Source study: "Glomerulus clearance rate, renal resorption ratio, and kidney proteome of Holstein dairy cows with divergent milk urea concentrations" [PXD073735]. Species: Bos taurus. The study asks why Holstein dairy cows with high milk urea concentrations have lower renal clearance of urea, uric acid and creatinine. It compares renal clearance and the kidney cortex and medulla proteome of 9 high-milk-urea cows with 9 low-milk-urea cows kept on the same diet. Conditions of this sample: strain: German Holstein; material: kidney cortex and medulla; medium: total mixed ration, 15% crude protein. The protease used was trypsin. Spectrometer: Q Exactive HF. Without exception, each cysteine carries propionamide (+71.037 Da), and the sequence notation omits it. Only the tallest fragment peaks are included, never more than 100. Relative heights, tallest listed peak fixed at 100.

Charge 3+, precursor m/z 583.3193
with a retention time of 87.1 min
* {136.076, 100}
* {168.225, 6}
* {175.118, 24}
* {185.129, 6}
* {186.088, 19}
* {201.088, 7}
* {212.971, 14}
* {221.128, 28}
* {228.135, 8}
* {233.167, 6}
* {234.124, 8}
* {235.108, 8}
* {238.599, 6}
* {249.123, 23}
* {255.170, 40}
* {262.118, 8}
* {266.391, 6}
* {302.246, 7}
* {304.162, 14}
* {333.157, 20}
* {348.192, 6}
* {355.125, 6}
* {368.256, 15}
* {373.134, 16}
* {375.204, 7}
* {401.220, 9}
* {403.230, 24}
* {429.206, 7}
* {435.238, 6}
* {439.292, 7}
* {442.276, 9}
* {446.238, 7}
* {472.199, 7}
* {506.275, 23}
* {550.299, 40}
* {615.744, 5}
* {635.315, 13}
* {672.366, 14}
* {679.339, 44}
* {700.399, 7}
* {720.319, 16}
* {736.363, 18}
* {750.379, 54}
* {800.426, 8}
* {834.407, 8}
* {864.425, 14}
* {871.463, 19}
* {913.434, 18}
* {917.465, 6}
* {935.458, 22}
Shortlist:
  [Formyl]-ILLANFLAQTEALM[Oxidation]R - strong
Modifications: formylation on the N-terminus and oxidation on M14
Molecular formula: C78H130N20O23S
Calculated monoisotopic mass: 1746.9338 Da
Error: +1.3 ppm
Matched intensity: 34%
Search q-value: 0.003
From protein: Glucose-6-phosphate isomerase (GPI, Q3ZBD7)
Neutral mass: 1746.936 Da
Residues the ladder does not order: I1-L2, N5-F6, L13-M14
Assigned peaks:
b2 255.170
y1 175.118
y4 506.275
y8 935.458
internal ANF 333.157
y8-CH4SO 871.463
y6 736.363
b3 368.256
y7 864.425
y6-CH4SO 672.366
y5 635.315
y4-CH4SO 442.276
y7-CH4SO 800.426
b4 439.292
internal LANF 446.238
b6 700.399
internal NFL 375.204
y8-H2O 917.465
y3 435.238